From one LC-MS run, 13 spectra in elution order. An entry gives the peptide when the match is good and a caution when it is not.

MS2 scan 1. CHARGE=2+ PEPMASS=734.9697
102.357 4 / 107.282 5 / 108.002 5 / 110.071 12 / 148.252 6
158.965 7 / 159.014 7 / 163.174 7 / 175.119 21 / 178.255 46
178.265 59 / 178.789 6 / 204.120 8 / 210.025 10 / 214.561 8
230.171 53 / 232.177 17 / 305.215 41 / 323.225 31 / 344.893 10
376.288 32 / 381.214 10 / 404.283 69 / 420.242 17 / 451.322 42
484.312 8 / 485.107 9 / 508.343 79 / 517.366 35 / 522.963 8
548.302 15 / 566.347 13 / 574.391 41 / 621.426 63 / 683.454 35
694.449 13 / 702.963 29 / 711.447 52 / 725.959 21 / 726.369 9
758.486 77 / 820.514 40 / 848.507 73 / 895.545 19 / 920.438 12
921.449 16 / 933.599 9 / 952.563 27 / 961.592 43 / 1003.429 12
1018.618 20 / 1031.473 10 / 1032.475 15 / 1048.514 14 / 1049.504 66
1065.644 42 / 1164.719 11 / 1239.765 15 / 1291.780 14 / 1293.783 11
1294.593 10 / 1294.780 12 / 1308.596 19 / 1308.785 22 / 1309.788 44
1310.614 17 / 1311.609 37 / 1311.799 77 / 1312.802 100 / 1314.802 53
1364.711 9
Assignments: y2 = 508.343; y4 = 758.486; b5 = 848.507; b1 = 404.283; y3 = 621.426; b4 = 711.447; b6 = 961.592; y1 = 451.322; y7 = 1065.644; b3 = 574.391; whole tag = 305.215; a5 = 820.514; a4 = 683.454; b2 = 517.366; a1 = 376.288; y6 = 952.563; prec-H2O(2+) = 725.959; b7 = 1018.618; y5 = 895.545; immonium H = 110.071; a6 = 933.599
Match: [TMTpro]-VLGHHLGK[TMTpro], 99%

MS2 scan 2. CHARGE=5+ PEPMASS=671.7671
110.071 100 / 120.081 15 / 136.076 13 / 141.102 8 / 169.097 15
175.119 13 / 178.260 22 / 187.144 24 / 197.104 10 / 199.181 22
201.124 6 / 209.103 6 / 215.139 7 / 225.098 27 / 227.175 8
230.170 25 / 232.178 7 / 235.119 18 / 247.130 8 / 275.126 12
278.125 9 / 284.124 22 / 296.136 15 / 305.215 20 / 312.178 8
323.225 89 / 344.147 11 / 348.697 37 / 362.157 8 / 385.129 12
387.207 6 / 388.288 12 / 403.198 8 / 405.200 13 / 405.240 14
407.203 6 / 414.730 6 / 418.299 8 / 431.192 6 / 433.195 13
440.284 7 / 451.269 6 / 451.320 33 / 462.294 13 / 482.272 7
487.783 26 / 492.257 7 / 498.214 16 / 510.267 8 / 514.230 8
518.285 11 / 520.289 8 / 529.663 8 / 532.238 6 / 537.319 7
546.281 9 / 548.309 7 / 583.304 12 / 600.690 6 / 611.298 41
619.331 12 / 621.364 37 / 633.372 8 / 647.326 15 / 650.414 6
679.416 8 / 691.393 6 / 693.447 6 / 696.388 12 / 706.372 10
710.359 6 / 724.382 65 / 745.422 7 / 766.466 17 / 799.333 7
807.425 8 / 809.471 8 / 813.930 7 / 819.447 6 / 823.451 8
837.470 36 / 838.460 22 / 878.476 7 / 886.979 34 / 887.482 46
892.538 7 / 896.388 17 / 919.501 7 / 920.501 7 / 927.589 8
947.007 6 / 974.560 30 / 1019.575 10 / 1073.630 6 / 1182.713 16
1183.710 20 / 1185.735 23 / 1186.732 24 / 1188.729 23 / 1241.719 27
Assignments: immonium H = 110.071; b6 = 724.382; y14(2+) iso1 = 887.482; b5 = 611.298; y9(2+) = 621.364; b7 = 837.470; y14(2+) = 886.979; y1 = 451.320; y6 = 974.560; y9 = 1241.719; y6(2+) = 487.783; internal-PAD = 284.124; a2 = 199.181; y13(2+) = 838.460; whole tag = 305.215; y4 = 766.466; internal-LSHC[Carbamidomethyl] = 498.214; internal-ASH = 296.136; immonium F = 120.081; internal-ASHH = 433.195; internal-SHC[Carbamidomethyl] = 385.129; a6 = 696.388; a5 = 583.304; internal-SHH-H2O = 344.147; b6-H2O = 706.372; b9-H2O = 1019.575; internal-ASH-H2O = 278.125; a7 = 809.471; internal-SHH = 362.157; b2 = 227.175; y7(2+) = 537.319; y11(2+) = 745.422; internal-C[Carbamidomethyl]LL = 387.207; internal-PADFT = 532.238; b4 = 451.269; internal-PADF = 431.192; y7 = 1073.630
Match: LLSHC[Carbamidomethyl]LLVTLASHHPADFTPAVHASLDK[TMTpro], 90%

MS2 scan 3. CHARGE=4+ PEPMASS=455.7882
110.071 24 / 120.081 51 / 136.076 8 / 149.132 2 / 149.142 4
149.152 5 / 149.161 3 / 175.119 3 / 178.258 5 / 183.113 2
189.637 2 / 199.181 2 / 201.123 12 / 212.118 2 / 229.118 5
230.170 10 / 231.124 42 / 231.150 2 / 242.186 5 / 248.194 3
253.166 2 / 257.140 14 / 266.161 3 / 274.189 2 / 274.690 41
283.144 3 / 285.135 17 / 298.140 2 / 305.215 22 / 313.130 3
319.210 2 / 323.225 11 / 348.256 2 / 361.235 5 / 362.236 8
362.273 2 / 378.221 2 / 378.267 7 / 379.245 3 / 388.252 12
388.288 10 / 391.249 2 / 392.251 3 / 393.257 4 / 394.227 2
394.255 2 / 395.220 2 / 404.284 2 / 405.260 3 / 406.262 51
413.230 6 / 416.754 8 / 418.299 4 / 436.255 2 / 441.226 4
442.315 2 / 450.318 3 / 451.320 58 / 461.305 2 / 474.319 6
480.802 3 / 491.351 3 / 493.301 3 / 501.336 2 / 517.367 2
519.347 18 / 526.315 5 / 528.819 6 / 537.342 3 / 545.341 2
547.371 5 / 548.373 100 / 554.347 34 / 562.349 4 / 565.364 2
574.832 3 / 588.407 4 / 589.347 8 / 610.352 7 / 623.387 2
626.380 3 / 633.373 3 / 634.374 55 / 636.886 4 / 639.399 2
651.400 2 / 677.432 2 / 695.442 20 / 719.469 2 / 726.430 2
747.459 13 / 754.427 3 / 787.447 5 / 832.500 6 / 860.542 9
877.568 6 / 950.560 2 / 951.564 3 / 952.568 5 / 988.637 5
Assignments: y2 = 548.373; y1 = 451.320; immonium F = 120.081; y2(2+) = 274.690; b7-H2O(2+) = 554.347; immonium H = 110.071; whole tag = 305.215; y3 = 695.442; y4(2+) = 416.754; y4 = 832.500; b6 = 988.637; b8(2+) = 636.886; y3-H2O = 677.432
Match: TLDILK[TMTpro]HFPK[TMTpro], 50%

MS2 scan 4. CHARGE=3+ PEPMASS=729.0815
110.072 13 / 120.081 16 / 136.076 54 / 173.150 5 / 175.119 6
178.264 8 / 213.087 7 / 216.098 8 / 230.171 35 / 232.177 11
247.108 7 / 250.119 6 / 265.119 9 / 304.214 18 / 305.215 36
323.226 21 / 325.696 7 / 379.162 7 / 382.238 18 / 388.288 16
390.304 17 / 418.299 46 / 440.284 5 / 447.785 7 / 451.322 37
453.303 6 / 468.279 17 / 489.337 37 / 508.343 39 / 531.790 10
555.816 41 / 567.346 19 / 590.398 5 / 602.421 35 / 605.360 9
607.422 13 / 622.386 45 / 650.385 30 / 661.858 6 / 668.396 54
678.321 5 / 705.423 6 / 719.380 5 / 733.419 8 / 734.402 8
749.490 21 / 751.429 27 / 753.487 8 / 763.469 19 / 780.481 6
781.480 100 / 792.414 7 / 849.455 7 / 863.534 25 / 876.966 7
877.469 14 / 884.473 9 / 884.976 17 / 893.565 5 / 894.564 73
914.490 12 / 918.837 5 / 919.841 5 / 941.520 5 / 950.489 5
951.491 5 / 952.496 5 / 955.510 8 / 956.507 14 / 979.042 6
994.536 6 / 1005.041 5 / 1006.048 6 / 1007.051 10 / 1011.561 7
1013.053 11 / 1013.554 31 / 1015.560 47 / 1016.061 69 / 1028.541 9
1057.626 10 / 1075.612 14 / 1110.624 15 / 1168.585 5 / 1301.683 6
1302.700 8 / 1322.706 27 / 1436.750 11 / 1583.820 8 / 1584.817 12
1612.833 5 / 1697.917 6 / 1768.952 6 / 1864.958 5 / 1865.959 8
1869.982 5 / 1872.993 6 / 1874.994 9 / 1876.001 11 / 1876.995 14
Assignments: b1 = 418.299; y6(2+) = 555.816; b2 = 489.337; y1 = 451.322; whole tag = 305.215; b3 = 602.421; y8 = 1322.706; b5 = 863.534; b4 = 749.490; y2(2+) = 304.214; y12(2+) iso1 = 884.976; a1 = 390.304; immonium F = 120.081; y6 = 1110.624; b7 = 1075.612; y2 = 607.422; y10 iso1 = 1584.817; y9 = 1436.750; y12(2+) = 884.473; y10 = 1583.820; y5 = 1011.561; y10(2+) = 792.414; y5-NH3 = 994.536; y3-NH3 = 705.423; y8(2+) = 661.858; y2-NH3 = 590.398
Match: [TMTpro]-LALFNPDVSW[Oxidation]DRK[TMTpro], 75%

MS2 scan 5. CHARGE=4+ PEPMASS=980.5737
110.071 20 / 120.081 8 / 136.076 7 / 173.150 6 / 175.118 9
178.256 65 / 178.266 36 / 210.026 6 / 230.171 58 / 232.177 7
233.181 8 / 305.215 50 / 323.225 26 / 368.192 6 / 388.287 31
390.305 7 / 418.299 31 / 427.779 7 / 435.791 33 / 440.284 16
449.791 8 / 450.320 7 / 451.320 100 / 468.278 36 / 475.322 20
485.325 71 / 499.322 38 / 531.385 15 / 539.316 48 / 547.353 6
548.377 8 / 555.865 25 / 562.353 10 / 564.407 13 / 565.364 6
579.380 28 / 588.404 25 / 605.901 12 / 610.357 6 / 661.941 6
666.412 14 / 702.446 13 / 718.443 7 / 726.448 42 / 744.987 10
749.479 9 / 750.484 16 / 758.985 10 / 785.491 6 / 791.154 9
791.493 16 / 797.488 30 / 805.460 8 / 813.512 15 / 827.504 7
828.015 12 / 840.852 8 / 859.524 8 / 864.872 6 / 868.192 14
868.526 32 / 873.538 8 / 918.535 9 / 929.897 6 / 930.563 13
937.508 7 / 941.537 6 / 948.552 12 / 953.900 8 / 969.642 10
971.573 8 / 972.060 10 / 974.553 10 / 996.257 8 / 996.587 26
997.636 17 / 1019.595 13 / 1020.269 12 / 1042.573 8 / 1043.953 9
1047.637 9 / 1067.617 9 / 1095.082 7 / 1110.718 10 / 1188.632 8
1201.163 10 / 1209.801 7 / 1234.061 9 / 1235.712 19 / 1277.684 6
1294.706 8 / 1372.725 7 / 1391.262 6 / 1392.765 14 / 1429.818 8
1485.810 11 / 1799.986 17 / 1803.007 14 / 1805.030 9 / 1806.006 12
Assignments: y1 = 451.320; whole tag = 305.215; y3 = 726.448; y5 = 868.526; b1 = 418.299; y4 = 797.488; y2 = 579.380; y6 = 996.587; b3 = 588.404; immonium H = 110.071; y9 = 1235.712; b7-CH4SO = 997.636; b2 = 531.385; b4 = 702.446; y2-NH3 = 562.353; b8-CH4SO = 1110.718; y7 = 1067.617; immonium F = 120.081; a1 = 390.305; internal-LGK[TMTpro]D = 718.443; b9-CH4SO = 1209.801; internal-PAAQ = 368.192; b5-CH4SO = 785.491
Match: [TMTpro]-LLGNM[Oxidation]IVIVLGHHLGK[TMTpro]DFTPAAQAAFQK[TMTpro] picked at isotope +1, 80%

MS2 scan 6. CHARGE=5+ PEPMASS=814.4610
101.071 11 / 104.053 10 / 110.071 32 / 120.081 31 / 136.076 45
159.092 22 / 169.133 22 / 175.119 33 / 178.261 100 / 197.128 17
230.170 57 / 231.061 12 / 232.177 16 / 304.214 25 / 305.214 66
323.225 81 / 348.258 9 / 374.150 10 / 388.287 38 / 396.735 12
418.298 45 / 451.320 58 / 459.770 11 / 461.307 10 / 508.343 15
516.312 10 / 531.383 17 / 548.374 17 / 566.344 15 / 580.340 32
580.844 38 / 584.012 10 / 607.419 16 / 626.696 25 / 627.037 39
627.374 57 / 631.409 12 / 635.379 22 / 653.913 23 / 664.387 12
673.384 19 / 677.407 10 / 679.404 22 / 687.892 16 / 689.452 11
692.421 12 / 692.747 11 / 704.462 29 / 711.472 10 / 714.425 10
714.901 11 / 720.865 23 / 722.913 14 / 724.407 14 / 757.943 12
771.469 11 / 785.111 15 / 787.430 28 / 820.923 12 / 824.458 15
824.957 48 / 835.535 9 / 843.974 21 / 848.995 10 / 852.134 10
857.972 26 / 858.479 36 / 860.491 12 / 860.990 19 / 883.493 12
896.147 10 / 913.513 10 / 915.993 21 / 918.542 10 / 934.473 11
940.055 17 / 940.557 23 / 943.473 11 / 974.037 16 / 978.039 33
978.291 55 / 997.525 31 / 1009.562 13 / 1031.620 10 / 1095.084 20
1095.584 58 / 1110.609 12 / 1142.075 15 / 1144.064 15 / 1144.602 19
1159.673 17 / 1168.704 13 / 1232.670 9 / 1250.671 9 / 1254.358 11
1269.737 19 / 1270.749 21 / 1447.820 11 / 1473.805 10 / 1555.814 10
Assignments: whole tag = 305.214; y17(2+) iso1 = 1095.584; b10(3+) iso1 = 627.374; immonium Y = 136.076; b10(3+) = 627.037; b7(2+) iso1 = 580.844; y13(2+) iso1 = 858.479; y1 = 175.119; b7(2+) = 580.340; y13(2+) = 857.972; y2(2+) = 304.214; b10(2+) iso1 = 940.557; y8(2+) = 635.379; immonium W = 159.092; y8 iso1 = 1270.749; y17(2+) = 1095.084; b8(2+) = 673.384; y8 = 1269.737; b7 = 1159.673; b10(2+) = 940.055; y2 = 607.419; b14(3+) = 785.111; y7 = 1168.704; b12(3+) = 692.421; internal-TK[TMTpro]P = 631.409; b9-H2O(2+) = 714.901; immonium Q = 101.071; b5(2+) = 459.770; b6 = 1031.620; b17(3+) = 852.134; b6(2+) = 516.312; immonium M = 104.053; b5 = 918.542; y4 = 835.535
Match: [TMTpro]-RNEITLQWTK[TMTpro]PVYDGGSMITGYIVEK[TMTpro]R picked at isotope +1, 99%

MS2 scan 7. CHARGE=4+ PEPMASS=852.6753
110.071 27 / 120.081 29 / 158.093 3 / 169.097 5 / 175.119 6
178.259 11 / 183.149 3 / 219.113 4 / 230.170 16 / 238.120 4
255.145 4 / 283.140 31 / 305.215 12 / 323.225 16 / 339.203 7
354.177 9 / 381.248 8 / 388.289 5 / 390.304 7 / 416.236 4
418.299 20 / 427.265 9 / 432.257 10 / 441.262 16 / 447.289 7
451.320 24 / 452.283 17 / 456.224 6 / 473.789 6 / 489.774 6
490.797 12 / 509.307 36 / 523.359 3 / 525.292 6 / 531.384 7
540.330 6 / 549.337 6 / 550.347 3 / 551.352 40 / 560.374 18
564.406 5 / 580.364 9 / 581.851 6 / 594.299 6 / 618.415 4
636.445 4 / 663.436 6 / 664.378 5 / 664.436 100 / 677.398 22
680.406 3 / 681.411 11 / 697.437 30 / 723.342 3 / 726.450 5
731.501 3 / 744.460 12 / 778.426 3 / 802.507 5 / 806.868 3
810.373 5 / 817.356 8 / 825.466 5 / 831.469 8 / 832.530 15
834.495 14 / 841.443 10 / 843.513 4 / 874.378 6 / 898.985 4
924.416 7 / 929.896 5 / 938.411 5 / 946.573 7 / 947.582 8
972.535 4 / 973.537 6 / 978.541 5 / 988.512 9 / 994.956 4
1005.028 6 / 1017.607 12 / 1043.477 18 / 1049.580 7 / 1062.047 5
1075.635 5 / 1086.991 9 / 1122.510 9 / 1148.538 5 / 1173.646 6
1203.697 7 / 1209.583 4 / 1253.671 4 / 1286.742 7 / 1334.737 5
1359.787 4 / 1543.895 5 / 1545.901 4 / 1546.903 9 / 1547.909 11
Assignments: b3 = 664.436; b2 = 551.352; internal-PAN = 283.140; immonium F = 120.081; immonium H = 110.071; y1 = 451.320; y14(2+) = 1043.477; b1 = 452.283; b5 = 832.530; whole tag = 305.215; b7 = 1017.607; y3 = 681.411; y4 = 841.443; internal-PANA = 354.177; y16(2+) = 1122.510; y5 = 988.512; y15(2+) = 1086.991; y2 = 580.364; y10(2+) = 817.356; b6 iso1 = 947.582; internal-VLPA = 381.248; b6 = 946.573; internal-PLQ = 339.203; y11(2+) = 874.378; y6 = 1148.538; y12(2+) = 938.411; y12-NH3(2+) = 929.896; y3-NH3 = 664.378; a3 = 636.445; y13(2+) = 994.956; a2 = 523.359
Match: [TMTpro]-FVLPANAFASPLQNPDNHC[Carbamidomethyl]FC[Carbamidomethyl]TEK[TMTpro] and a sodium ion in place of a proton (+21.982 Da), position not fixed by the fragments, 90%

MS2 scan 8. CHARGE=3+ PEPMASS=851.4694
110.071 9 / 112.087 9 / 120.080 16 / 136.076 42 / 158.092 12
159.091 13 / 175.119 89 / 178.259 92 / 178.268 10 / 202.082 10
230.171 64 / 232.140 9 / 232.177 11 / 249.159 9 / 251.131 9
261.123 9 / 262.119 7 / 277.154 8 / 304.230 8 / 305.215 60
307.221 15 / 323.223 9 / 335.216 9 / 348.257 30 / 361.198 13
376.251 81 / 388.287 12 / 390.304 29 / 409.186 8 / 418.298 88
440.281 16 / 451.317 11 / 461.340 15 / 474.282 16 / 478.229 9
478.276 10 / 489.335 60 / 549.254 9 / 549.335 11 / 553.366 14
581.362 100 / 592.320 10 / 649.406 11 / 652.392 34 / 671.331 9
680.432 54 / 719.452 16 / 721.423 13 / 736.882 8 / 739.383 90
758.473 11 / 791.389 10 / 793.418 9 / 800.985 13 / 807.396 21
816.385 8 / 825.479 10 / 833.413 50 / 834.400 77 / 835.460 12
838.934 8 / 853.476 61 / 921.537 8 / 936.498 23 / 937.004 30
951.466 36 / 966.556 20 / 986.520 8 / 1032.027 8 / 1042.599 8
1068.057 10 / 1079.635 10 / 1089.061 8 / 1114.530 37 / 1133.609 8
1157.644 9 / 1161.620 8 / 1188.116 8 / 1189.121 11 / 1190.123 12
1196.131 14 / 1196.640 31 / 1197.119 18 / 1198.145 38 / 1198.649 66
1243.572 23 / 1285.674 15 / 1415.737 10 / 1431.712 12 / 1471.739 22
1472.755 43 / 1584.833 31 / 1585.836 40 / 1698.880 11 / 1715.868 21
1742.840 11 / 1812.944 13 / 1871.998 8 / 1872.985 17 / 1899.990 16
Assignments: b2 = 581.362; y6 = 739.383; y1 = 175.119; b1 = 418.298; whole tag = 305.215; b3 = 680.432; immonium Y = 136.076; y9 = 1114.530; y8 = 951.466; y13(2+) iso1 = 937.004; a1 = 390.304; y13(2+) = 936.498; y10 = 1243.572; b7(2+) = 719.452; immonium F = 120.080; a2 = 553.366; b8(2+) = 800.985; y1-NH3 = 158.092; internal-PVK[TMTpro]E = 758.473; y5 = 592.320; y4 = 478.276; y9-NH3(2+) = 549.254; immonium R-NH3 = 112.087; y2 = 232.140; internal-FNF = 409.186; internal-PVK[TMTpro]EY = 921.537; y13 = 1871.998
Match: [TMTpro]-LYVPVK[TMTpro]EYPDFNFVGR picked at isotope +1, 90%

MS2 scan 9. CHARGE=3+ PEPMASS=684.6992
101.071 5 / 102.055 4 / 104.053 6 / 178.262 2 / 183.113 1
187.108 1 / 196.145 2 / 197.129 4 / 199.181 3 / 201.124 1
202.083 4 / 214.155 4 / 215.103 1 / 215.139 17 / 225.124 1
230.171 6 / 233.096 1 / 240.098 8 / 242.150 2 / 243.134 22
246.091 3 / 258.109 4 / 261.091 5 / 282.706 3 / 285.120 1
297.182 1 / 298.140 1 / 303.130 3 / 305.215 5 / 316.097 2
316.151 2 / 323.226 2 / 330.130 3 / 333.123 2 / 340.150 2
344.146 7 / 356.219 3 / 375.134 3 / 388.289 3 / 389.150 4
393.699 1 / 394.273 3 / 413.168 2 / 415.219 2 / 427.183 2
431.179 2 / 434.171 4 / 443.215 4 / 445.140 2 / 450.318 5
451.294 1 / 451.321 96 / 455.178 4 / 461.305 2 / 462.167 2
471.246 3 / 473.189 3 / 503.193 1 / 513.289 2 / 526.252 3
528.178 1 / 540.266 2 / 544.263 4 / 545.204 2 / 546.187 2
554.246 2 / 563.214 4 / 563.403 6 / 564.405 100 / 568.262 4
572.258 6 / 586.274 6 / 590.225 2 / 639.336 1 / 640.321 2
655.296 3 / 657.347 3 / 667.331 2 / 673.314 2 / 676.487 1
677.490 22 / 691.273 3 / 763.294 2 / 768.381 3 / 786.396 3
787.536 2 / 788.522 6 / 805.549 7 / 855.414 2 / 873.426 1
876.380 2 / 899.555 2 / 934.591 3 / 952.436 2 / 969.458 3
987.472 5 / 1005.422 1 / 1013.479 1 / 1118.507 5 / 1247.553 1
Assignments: y2 = 564.405; y1 = 451.321; b2 = 243.134; y3 = 677.490; a2 = 215.139; internal-EQ-H2O = 240.098; internal-LDD = 344.146; y4 = 805.549; immonium M = 104.053; b5 = 586.274; y4-NH3 = 788.522; b10 = 1118.507; immonium Q = 101.071; whole tag = 305.215; b9 = 987.472; internal-ME = 261.091; immonium E = 102.055; internal-EQ = 258.109; internal-MEQ = 389.150; internal-LDDV = 443.215; internal-SN = 202.083; b5-H2O = 568.262; internal-QI-CO = 214.155; internal-TSNM = 434.171; y2(2+) = 282.706; internal-DDV = 330.130; internal-ELDD = 473.189; internal-TSN = 303.130; b7 = 786.396; internal-NM = 246.091; b4 = 471.246; b3 = 356.219; b9-H2O = 969.458; b7-H2O = 768.381; y5 = 934.591; internal-NME = 375.134; b8-H2O = 855.414; internal-SNM = 333.123; internal-DDVT = 431.179; b6-H2O = 667.331; internal-SNME = 462.167; internal-DVT = 316.151; y4-H2O = 787.536; internal-QI = 242.150; internal-VT = 201.124; internal-ME-CO = 233.096; internal-DV-CO = 187.108; b8 = 873.426; b2-H2O = 225.124; internal-VT-H2O = 183.113; internal-TSN-H2O = 285.120; b11 = 1247.553; internal-DV = 215.103; internal-DVT-H2O = 298.140; internal-NMEQ = 503.193
Match: LELDDVTSNMEQIIK[TMTpro], 99%

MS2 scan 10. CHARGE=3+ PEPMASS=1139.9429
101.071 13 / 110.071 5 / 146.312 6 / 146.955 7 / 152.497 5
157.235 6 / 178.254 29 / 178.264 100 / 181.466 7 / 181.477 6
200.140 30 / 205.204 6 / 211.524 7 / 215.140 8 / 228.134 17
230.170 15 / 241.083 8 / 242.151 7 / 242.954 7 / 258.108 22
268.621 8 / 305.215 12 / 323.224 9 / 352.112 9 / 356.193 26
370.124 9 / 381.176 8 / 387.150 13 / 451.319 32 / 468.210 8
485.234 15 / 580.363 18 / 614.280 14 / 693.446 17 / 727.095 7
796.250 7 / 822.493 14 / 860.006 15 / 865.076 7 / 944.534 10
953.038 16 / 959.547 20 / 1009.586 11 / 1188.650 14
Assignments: y1 = 451.319; a2 = 200.140; b3 = 356.193; internal-QE = 258.108; y5 = 959.547; y2 = 580.363; b2 = 228.134; y3 = 693.446; y12(2+) = 953.038; b4 = 485.234; y10(2+) = 860.006; y4 = 822.493; b5 = 614.280; y16(2+) = 1188.650; immonium Q = 101.071; internal-QEE = 387.150; whole tag = 305.215; y13(2+) = 1009.586; b4-NH3 = 468.210; internal-LT = 215.140; internal-LQ = 242.151; immonium H = 110.071
Match: NLQEEISDLTEQLGEGGK[TMTpro]NVHELEK[TMTpro], 99%

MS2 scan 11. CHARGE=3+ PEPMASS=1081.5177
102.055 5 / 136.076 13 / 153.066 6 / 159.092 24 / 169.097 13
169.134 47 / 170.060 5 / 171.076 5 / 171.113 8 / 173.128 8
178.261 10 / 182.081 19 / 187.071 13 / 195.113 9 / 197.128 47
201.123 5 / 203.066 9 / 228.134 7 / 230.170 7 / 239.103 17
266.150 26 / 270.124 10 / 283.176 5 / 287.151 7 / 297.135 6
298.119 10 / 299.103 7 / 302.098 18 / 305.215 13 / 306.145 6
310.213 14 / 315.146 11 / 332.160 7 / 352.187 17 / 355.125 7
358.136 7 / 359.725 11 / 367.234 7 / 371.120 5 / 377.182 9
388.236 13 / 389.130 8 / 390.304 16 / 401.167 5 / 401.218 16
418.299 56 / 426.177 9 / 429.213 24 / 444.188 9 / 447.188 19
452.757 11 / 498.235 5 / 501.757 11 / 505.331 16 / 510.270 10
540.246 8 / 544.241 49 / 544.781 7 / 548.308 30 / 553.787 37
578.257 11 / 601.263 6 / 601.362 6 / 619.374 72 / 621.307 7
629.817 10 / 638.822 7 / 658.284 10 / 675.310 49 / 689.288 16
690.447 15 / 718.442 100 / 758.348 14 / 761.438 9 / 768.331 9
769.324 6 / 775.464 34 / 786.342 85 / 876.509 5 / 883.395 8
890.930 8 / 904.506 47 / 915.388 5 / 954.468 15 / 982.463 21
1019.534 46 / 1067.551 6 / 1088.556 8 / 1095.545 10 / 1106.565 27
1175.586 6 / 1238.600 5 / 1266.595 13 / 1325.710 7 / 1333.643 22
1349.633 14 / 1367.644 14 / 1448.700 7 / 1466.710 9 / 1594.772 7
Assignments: b4 = 718.442; b3 = 619.374; b1 = 418.299; internal-PPAYD = 544.241; b6 = 904.506; b7 = 1019.534; b5 = 775.464; y5 = 548.308; b8 = 1106.565; internal-PPA = 266.150; immonium W = 159.092; internal-PPAY = 429.213; y13 = 1333.643; y1 = 182.081; internal-PAYD = 447.188; internal-GED = 302.098; y2 = 239.103; y3 = 352.187; b2 = 505.331; a1 = 390.304; a4 = 690.447; internal-PVL = 310.213; b10-H2O = 1349.633; b10 = 1367.644; whole tag = 305.215; b9 = 1266.595; immonium Y = 136.076; b11 = 1466.710; internal-QWE = 444.188; internal-QWE-H2O = 426.177; b8-H2O = 1088.556; internal-GEDS = 389.130; internal-PAY = 332.160; internal-DGGQ = 358.136; b11-H2O = 1448.700; internal-PVLG = 367.234; b12 = 1594.772; internal-PPAYDG = 601.263; b3-H2O = 601.362; immonium E = 102.055; a9 = 1238.600; internal-VGED = 401.167; a6 = 876.509
Match: [TMTpro]-ISNVGEDSC[Carbamidomethyl]TVQWEPPAYDGGQPVLGY, 99%

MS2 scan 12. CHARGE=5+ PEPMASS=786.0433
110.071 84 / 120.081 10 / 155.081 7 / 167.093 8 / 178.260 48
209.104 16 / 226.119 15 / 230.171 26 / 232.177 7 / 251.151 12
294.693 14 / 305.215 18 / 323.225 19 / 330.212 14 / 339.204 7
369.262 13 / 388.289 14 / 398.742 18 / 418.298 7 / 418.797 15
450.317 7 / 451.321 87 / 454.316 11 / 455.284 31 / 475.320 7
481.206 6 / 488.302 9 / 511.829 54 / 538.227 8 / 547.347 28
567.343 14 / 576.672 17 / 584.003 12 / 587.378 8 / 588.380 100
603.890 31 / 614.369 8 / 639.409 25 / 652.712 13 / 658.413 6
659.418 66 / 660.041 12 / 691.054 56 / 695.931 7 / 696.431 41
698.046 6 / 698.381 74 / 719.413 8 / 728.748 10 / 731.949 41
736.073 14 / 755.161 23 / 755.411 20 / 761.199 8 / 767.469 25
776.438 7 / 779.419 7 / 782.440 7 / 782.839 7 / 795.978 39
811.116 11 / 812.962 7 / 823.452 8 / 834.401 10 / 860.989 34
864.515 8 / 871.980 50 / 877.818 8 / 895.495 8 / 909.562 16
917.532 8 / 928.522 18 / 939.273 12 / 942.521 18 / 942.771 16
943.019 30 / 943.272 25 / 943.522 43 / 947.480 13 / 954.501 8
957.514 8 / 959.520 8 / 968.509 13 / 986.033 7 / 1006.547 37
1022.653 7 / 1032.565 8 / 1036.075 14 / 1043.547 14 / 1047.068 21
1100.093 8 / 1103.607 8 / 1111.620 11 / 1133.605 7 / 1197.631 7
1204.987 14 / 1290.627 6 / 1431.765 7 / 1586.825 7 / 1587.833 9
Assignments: y2 = 588.380; y1 = 451.321; immonium H = 110.071; b15(3+) = 698.381; y3 = 659.418; b4(2+) = 511.829; b9(2+) = 731.949; b8(2+) = 696.431; b11(2+) = 795.978; b25(3+) = 1006.547; y14(2+) = 860.989; b6(2+) = 603.890; y5(2+) = 455.284; b5(2+) = 547.347; b10(2+) = 767.469; b7(2+) = 639.409; b15(2+) = 1047.068; y4(2+) = 398.742; whole tag = 305.215; b12(3+) = 576.672; internal-HA = 209.104; y5 = 909.562; internal-PGA = 226.119; b2(2+) = 418.797; y2(2+) = 294.693; y17(2+) = 1043.547; y3(2+) = 330.212; b16(3+) = 736.073; b1(2+) = 369.262; internal-HL = 251.151; b14(3+) = 660.041; b19(3+) = 811.116; y7 = 1111.620; b3(2+) = 454.316; y18(2+) = 1100.093; y15(2+) = 917.532; b13(3+) = 614.369; b12(2+) = 864.515; b21(3+) = 877.818; b16(2+) = 1103.607; prec-H2O(5+) = 782.440; y29-NH3(2+) = 1586.825; internal-LPGA = 339.204; internal-PG = 155.081; y19(3+) = 779.419; b4 = 1022.653
Match: [TMTpro]-K[TMTpro]VADALANAAGHLDDLPGALSALSDLHAHK[TMTpro] and a sodium ion in place of a proton (+21.982 Da), position not fixed by the fragments, 90%

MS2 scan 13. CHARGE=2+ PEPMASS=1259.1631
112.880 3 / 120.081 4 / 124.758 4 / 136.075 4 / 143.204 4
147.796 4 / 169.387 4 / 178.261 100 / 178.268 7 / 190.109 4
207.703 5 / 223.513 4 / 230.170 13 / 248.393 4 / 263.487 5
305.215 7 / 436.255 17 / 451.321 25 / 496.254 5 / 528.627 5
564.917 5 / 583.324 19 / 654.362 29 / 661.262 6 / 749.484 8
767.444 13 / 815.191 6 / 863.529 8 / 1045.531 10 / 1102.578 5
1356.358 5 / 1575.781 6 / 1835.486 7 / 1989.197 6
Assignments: b3 = 654.362; y1 = 451.321; b2 = 583.324; b1 = 436.255; b4 = 767.444; b6 = 1045.531; y4 = 749.484; y5 = 863.529; whole tag = 305.215; immonium F = 120.081; immonium Y = 136.075
Match: [TMTpro]-MFAIYDGFEGFANGQIK[TMTpro] picked at isotope +1, 99%

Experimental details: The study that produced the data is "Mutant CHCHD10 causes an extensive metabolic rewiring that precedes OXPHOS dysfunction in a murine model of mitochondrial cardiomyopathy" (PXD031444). The sample analysed here came from Mus musculus. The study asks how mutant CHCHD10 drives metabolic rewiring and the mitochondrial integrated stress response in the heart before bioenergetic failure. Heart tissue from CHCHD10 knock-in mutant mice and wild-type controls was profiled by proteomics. Experimental condition: material: heart. Cleavage enzyme: trypsin. The mass spectrometer used was Orbitrap Fusion Lumos, with HCD as the fragmentation method.